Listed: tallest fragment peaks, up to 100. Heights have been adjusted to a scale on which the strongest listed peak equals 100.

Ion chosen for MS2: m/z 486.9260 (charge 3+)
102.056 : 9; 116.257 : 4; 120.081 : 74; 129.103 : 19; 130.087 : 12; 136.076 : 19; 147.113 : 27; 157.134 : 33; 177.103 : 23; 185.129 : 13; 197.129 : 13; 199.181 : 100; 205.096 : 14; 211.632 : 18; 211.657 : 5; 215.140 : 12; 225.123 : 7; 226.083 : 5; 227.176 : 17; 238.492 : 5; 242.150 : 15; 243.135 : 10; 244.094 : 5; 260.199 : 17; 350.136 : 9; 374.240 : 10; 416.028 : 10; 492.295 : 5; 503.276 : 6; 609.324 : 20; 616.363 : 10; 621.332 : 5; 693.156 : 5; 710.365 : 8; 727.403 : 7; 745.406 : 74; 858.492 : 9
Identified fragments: 147.11 = y1 +K, 260.20 = y2 +I, 609.32 = y5 +GEY, 710.37 = y6 +T, 185.13 = b2 +AL, 242.15 = b3 +G, 129.10 = y1-H2O, 130.09 = y1-NH3, 157.13 = a2, 350.14 = internal GEY, 102.06 = imm(E), 120.08 = imm(F), 136.08 = imm(Y)
Proposed peptide: ALGFVGGFTGEYIK (90%)
Elemental formula: C70H103N15O19; Mass error: +0.5 ppm; Intensity explained: 42%; Cleavages seen: 6 of 13; Source protein: 1-phosphofructokinase (fruK, O31714); Taxon: Bacillus subtilis

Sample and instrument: In terms of species, the sample is from Bacillus subtilis subsp. subtilis str. 168. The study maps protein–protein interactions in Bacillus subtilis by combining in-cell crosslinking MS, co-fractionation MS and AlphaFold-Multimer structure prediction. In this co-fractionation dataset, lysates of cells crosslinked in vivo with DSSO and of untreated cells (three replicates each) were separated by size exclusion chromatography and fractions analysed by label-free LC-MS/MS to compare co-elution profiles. Recorded for this sample: strain: 168. The digest was prepared with trypsin. Instrument: Q Exactive.